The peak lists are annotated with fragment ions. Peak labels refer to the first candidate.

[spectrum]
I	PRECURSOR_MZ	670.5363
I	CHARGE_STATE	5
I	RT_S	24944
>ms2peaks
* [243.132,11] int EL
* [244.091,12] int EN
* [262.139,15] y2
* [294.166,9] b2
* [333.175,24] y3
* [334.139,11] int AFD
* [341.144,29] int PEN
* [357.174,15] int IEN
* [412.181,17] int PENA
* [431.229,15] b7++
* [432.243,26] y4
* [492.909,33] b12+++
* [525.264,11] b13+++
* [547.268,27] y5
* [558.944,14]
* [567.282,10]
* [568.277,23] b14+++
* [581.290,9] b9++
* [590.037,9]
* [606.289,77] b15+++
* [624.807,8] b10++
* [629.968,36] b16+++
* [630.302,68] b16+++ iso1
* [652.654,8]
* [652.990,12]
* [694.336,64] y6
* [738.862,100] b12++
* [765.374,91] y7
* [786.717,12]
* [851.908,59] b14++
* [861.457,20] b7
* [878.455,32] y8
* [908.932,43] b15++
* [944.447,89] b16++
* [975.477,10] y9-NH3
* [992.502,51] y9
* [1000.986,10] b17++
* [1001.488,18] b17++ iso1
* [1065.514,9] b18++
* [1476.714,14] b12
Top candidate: HRPELLDYHSLDPENAIENLNLAFDVADK (99%)
Mods: none; Chemical formula: C148H226N40O49; Mass error: +0.9 ppm; Bond coverage: 19 of 28; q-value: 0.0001; Observed mass: 3347.645 Da; Order not fixed by the main ion series: H1-R2, P3-D7, Y8-H9, L11-D12, N19-L20, D28-K29

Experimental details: The sample analysed here came from Trichoplax sp. H2. The sample: material: whole animals. Enzymatic digestion was performed using trypsin. Tandem mass spectra were obtained on Q Exactive by means of HCD fragmentation.